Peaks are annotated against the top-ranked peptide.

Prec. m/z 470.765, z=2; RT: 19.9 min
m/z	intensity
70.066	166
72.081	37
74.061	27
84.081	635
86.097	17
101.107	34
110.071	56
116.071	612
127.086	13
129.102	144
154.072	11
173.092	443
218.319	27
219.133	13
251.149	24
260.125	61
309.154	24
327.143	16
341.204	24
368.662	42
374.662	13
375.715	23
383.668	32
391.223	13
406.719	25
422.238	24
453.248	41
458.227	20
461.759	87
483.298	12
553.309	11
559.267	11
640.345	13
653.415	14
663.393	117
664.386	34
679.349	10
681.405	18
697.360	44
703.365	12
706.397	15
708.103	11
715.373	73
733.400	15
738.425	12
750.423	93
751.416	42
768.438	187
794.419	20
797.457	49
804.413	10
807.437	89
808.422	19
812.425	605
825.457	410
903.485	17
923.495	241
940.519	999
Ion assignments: 116.07 y1; 173.09 y2; 260.13 y3; 458.23 y5; 559.27 y6; 715.37 y7; 812.43 y8; 406.72 y8²⁺; 483.30 b4; 681.41 b6; 341.20 b6²⁺; 768.44 b7; 825.46 b8; 697.36 y7-H2O; 794.42 y8-H2O; 663.39 b6-H2O; 750.42 b7-H2O; 751.42 b7-NH3; 375.72 b7-H2O²⁺; 101.11 a1; 461.76 p-H2O²⁺; 940.52 p; 553.31 PRTPT internal; 640.35 PRTPTS internal; 70.07 Imm-P; 74.06 Imm-T; 84.08 Imm-K-NH3
Interpretation: KPRTPTSGP (near certain, 99%)
Modified residues: none; Formula: C40H69N13O13; Theoretical neutral mass: 939.5138 Da; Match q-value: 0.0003; Source protein: Protein lin-54 homolog (LIN54, Q6MZP7); Position in protein: 232-240; Species: Homo sapiens; Measured neutral mass: 939.515 Da

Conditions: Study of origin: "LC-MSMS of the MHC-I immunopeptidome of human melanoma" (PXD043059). The specimen is from Homo sapiens. Sample details: extract: MHC class I immunoprecipitated peptides. The workflow contained no protease digestion step. The mass spectrometer was orbitrap.